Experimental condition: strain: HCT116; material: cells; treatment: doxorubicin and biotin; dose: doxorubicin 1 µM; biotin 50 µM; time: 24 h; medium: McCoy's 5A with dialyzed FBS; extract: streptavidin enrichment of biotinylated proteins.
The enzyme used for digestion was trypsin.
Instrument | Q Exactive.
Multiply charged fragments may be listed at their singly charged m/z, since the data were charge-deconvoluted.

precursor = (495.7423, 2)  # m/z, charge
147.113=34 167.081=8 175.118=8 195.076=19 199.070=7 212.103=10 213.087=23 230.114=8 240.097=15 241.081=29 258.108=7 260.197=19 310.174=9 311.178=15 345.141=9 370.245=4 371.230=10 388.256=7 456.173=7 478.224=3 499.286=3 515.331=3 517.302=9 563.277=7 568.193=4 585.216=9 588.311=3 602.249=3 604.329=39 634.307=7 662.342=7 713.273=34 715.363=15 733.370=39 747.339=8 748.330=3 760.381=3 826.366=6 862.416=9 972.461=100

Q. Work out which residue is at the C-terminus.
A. The residue is lysine (K).

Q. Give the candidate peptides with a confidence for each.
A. QEESEQIK (firm, 99%)

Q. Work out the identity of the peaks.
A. {"147.11": "y1 +K", "260.20": "y2 +I", "388.26": "y3 +Q", "517.30": "y4 +E", "604.33": "y5 +S", "733.37": "y6 +E", "862.42": "y7 +E", "258.11": "b2 +QE", "370.25": "y3-18", "371.23": "y3-17", "499.29": "y4-18", "715.36": "y6-18", "240.10": "b2-18", "241.08": "b2-17", "456.17": "b4-18", "585.22": "b5-18", "713.27": "b6-18", "826.37": "b7-18", "230.11": "a2", "345.14": "SEQ internal"}

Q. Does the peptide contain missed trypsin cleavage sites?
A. No missed sites.

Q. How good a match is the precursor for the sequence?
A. Computed m/z 495.7406, giving +3.5 ppm error.